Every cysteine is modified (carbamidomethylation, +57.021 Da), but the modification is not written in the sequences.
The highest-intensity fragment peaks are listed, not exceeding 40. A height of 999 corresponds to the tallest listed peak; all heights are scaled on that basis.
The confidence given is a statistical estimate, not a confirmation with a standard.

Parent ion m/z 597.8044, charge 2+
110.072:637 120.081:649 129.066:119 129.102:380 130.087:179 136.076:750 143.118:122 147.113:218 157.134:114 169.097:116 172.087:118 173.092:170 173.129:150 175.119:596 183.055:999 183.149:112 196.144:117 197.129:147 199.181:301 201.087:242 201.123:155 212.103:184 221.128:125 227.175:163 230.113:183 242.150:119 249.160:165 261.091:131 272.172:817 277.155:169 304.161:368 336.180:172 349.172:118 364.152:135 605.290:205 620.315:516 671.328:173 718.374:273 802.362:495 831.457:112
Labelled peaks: 175.12 y1 | 304.16 y2 | 605.29 y5 | 718.37 y6 | 831.46 y7 | 201.09 b2 | 364.15 b3 | 173.09 a2 | 136.08 imm(Y)
Leading candidate: AEYLLSVDER
Posterior probability: 99%
Elemental formula: C52H83N13O19 | Monoisotopic mass: 1193.5928 Da | Mass error: +1.2 ppm | Matched intensity: 26% | Bond coverage: 6 of 9 | Stretches of unproven order: A1-E2, S6-D8

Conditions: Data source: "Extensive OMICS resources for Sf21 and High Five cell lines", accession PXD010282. The study's record names Spodoptera frugiperda and Trichoplusia ni. Digestion was done with trypsin. Note that fragments of known charge are reported as if singly charged.